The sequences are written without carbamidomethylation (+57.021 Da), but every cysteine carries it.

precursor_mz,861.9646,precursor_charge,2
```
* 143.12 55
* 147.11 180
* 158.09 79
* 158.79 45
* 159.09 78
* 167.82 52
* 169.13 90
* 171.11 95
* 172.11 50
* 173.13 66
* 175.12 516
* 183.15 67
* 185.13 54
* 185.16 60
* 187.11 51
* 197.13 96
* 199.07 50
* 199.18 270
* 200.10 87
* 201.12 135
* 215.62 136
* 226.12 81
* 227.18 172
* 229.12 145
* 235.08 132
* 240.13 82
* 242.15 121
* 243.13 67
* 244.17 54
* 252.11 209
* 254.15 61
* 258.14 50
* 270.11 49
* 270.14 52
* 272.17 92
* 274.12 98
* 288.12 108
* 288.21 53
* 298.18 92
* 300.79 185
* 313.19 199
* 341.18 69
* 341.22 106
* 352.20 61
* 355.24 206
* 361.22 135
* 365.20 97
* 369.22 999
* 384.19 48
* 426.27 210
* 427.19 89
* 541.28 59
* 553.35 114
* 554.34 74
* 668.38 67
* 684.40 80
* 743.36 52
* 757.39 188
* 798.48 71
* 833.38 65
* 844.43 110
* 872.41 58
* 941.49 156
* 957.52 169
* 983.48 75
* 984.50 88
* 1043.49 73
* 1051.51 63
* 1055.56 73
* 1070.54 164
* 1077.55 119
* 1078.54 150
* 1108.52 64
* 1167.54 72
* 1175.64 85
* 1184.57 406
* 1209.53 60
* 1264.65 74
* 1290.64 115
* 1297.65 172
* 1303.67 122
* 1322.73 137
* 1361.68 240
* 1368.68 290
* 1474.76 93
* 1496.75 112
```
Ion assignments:
y1	175.12
y2	272.17
y3	369.22
y5	553.35
y6	668.38
y8	941.49
y9	1070.54
y10	1184.57
y11	1297.65
y12	1368.68
y13	1496.75
b2	227.18
b3	355.24
b4	426.27
b9	1055.56
y1-17	158.09
y3-17	352.20
y10-17	1167.54
a2	199.18
internal QA-28	172.11
internal AL	185.13
internal QA	200.10
internal LD-28	201.12
internal LD	229.12
internal IQ	242.15
internal CL	274.12
internal IQA	313.19
Call: IIQALNECLDALPPR (confident, 99%)
Chemical formula: C75H127N21O23S
Explained intensity: 49%
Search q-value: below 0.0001
Precursor neutral mass: 1721.915 Da
Residues whose order the peaks leave open: C8-L9, A11-L12

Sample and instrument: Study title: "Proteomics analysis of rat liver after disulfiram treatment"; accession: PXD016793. Organism of origin: Rattus norvegicus. Sample details: strain: Sprague-Dawley; material: liver; treatment: none (standard diet alone); dose: 0 mg/kg body weight; medium: standard diet; time: 12 weeks. The protease used was trypsin. Spectra were recorded on Q Exactive using HCD fragmentation.